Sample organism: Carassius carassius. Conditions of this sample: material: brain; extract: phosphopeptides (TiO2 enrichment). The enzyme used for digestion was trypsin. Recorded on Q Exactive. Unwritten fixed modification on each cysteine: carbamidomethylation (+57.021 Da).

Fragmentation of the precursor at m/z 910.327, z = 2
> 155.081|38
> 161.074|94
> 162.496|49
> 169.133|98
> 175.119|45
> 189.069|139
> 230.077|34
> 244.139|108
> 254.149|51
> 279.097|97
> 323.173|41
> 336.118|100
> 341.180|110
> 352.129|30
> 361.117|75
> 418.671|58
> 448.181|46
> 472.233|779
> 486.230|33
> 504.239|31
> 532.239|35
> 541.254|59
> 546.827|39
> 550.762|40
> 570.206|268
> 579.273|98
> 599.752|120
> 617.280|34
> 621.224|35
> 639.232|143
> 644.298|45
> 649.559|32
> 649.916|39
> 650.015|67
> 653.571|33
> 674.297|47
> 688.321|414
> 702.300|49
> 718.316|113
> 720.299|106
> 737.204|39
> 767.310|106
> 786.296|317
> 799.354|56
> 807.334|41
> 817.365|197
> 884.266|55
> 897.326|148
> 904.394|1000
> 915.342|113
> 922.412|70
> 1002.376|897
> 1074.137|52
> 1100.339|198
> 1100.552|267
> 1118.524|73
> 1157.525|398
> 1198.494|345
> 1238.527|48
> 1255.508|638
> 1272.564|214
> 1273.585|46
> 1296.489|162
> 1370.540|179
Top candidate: GMYDGPVSEFS[Phospho]PMS[Phospho]R (99%)
Calculated mass: 1818.6395 Da
Intensity explained: 57%
Bond coverage: 10 of 14
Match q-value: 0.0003
Precursor neutral mass: 1818.639 Da
Residues the ladder does not order: G1-M2, D4-G5, P12-S14
Ion assignments:
> 155.081|38 = internal GP
> 161.074|94 = a2
> 162.496|49 = none
> 169.133|98 = none
> 175.119|45 = y1
> 189.069|139 = b2
> 230.077|34 = none
> 244.139|108 = y2-H3PO4
> 254.149|51 = internal GPV
> 279.097|97 = internal YD
> 323.173|41 = none
> 336.118|100 = internal YDG
> 341.180|110 = internal GPVS
> 352.129|30 = b3
> 361.117|75 = none
> 418.671|58 = none
> 448.181|46 = none
> 472.233|779 = y4-H3PO4
> 486.230|33 = none
> 504.239|31 = none
> 532.239|35 = none
> 541.254|59 = none
> 546.827|39 = none
> 550.762|40 = none
> 570.206|268 = y4
> 579.273|98 = none
> 599.752|120 = y10-H3PO4++
> 617.280|34 = none
> 621.224|35 = b6
> 639.232|143 = y5-H3PO4
> 644.298|45 = none
> 649.559|32 = none
> 649.916|39 = none
> 650.015|67 = none
> 653.571|33 = none
> 674.297|47 = none
> 688.321|414 = none
> 702.300|49 = b7-H2O
> 718.316|113 = none
> 720.299|106 = b7
> 737.204|39 = y5
> 767.310|106 = y13-H3PO4++
> 786.296|317 = y6-H3PO4
> 799.354|56 = none
> 807.334|41 = b8
> 817.365|197 = none
> 884.266|55 = y6
> 897.326|148 = none
> 904.394|1000 = none
> 915.342|113 = y7-H3PO4
> 922.412|70 = none
> 1002.376|897 = y8-H3PO4
> 1074.137|52 = none
> 1100.339|198 = y8
> 1100.552|267 = none
> 1118.524|73 = none
> 1157.525|398 = none
> 1198.494|345 = y10-H3PO4
> 1238.527|48 = none
> 1255.508|638 = y11-H3PO4
> 1272.564|214 = none
> 1273.585|46 = none
> 1296.489|162 = y10
> 1370.540|179 = y12-H3PO4